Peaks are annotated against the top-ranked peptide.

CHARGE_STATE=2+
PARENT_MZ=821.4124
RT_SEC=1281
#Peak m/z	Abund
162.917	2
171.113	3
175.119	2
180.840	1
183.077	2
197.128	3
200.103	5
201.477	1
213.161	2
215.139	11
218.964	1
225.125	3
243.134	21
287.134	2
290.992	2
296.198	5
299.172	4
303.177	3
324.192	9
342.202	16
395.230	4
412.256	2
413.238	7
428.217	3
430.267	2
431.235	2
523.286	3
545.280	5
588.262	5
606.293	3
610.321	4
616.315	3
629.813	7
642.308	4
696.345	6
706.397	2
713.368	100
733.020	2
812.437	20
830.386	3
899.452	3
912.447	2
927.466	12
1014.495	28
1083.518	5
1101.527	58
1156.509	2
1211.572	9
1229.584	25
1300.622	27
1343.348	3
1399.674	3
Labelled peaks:
171.113 internal VA
175.119 y1
197.128 internal VP
200.103 internal AQ
213.161 internal LV
215.139 a2
225.125 b2-H2O
243.134 b2
287.134 internal AQS
299.172 internal VAQ
303.177 y2
324.192 b3-H2O
342.202 b3
395.230 b4-H2O
412.256 internal LVAQ
413.238 b4
431.235 y3
523.286 b5-H2O
545.280 y4
606.293 y11-H2O 2+
610.321 b6-H2O
616.315 y5
642.308 y12-NH3 2+
696.345 y6-NH3
713.368 y6
812.437 y7
830.386 b8
927.466 y8
1014.495 y9
1083.518 y10-H2O
1101.527 y10
1229.584 y11
1300.622 y12
Best candidate: ELVAQSSDVPANQQR, 99%
Modifications: none
Elemental formula: C67H112N22O26
Calculated mass: 1640.8118 Da
Measured neutral mass: 1640.810 Da
Residues whose order the peaks leave open: E1-L2

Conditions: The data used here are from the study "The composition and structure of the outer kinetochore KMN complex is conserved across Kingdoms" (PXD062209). Species sampled: Arabidopsis thaliana. enzyme=trypsin. Mass spectrometer: Q Exactive.